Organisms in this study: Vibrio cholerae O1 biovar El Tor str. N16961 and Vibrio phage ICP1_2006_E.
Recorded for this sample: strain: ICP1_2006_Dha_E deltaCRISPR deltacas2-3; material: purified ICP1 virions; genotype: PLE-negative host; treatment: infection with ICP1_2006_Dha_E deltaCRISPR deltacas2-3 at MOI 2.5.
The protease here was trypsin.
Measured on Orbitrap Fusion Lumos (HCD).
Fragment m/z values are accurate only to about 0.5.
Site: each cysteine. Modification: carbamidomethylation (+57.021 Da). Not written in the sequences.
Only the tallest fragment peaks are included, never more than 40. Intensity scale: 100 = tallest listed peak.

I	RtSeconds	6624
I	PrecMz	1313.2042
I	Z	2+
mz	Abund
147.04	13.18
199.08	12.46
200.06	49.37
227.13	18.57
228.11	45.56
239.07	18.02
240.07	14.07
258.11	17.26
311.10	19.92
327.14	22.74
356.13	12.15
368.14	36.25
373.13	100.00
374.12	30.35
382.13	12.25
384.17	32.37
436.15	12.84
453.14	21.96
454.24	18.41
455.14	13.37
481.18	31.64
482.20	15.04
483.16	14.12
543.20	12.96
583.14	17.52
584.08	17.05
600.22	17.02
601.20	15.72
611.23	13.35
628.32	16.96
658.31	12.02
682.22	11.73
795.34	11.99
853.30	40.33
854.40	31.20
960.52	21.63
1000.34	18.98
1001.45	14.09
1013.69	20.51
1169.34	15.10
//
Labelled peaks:
ion	m/z
y_1	147.04
a_2	200.06
b_2	228.11
y_2-H2O	258.11
b_3	327.14
a_4 or y_3-NH3	356.13
y_3	373.13
y_3 isotope	374.12
b_4	384.17
y_5	543.20
b_9-H2O	795.34
y_8	853.30
y_9	1000.34
y_9 isotope	1001.45
Best candidate: NIVGVTAASIVENEEVFPVNGIPEK (0.90)
Mods: none
Matched intensity: 47%
Backbone bonds with an ion: 8 of 24
From protein: Putative baseplate component (ORF73, F1D195)
Neutral mass: 2624.394 Da
Order taken from the database: N1-I2, V5-V16, P18-N20, G21-I22, P23-E24